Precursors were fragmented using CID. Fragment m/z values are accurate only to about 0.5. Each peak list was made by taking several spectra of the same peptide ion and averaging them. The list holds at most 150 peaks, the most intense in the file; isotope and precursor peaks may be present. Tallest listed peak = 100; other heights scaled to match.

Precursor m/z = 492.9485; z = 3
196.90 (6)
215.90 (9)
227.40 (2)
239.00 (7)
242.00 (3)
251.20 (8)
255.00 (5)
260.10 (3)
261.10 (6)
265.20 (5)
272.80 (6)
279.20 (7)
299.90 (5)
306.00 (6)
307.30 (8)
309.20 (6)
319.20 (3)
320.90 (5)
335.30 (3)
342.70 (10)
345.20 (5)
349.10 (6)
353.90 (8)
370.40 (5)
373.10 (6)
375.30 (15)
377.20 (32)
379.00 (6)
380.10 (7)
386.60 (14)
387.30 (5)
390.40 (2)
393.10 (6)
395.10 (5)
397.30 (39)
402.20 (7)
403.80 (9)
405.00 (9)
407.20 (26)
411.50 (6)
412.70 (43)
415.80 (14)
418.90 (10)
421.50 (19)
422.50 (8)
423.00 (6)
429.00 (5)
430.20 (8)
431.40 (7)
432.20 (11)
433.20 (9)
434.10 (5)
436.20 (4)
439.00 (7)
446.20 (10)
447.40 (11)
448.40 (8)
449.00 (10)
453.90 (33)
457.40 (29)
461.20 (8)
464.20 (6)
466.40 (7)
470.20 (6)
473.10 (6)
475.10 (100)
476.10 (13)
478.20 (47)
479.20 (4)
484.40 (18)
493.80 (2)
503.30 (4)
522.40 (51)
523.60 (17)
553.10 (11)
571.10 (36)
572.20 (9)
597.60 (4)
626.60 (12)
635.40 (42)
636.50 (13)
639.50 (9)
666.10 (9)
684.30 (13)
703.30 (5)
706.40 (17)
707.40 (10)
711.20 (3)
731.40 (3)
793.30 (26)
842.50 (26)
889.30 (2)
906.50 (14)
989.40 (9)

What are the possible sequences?
VTGEAIISAIFDIK
Probability: 99%

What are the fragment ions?
260.10 [y2], 375.30 [y3], 522.40 [y4], 635.40 [y5], 706.40 [y6], 353.90 [y6++], 793.30 [y7], 397.30 [y7++], 906.50 [y8], 453.90 [y8++], 387.30 [b4], 571.10 [b6], 684.30 [b7], 342.70 [b7++], 386.60 [b8++], 842.50 [b9], 478.20 [b10++], 666.10 [b13++], 377.20 [b8-H2O++], 412.70 [b9-H2O++], 430.20 [a5], 523.60 [y4 M+1], 572.20 [b6 M+1], 636.50 [y5 M+1], 707.40 [y6 M+1]

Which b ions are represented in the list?
b4, b6, b7, b8, b9, b10 and b13.